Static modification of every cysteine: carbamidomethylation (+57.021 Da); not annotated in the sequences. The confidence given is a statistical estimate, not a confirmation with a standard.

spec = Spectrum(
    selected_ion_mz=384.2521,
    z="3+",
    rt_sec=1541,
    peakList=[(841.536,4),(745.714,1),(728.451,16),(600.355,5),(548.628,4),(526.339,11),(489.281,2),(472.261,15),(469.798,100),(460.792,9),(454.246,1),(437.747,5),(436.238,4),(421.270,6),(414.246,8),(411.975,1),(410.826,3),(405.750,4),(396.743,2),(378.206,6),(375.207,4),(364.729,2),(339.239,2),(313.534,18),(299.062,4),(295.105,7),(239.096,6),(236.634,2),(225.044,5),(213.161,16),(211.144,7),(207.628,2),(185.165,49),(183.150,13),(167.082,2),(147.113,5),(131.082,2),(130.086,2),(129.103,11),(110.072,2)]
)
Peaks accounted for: {"y1": 147.113, "y3": 375.207, "y4": 472.261, "y4^2+": 236.634, "y5": 600.355, "y6": 728.451, "y6^2+": 364.729, "y7": 841.536, "y7^2+": 421.270, "y8^2+": 469.798, "y8^3+": 313.534, "y9^2+": 526.339, "b2": 213.161, "y1-H2O": 129.103, "y1-NH3": 130.086, "a2": 185.165, "int LP-CO": 183.150, "int LP": 211.144, "int PLK": 339.239}
Candidate: VLPLKKPPMK [0.99]
Modified residues: none; Error: +3.2 ppm; Explained intensity: 78%; Source protein: V(D)J recombination-activating protein 2 (RAG2, P55895); Organism: Homo sapiens; Observed mass: 1149.734 Da; Order not fixed by the main ion series: P8-M9

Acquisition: Sample organism: Homo sapiens. Peptides were generated by digestion with trypsin. Precursor fragmentation: HCD.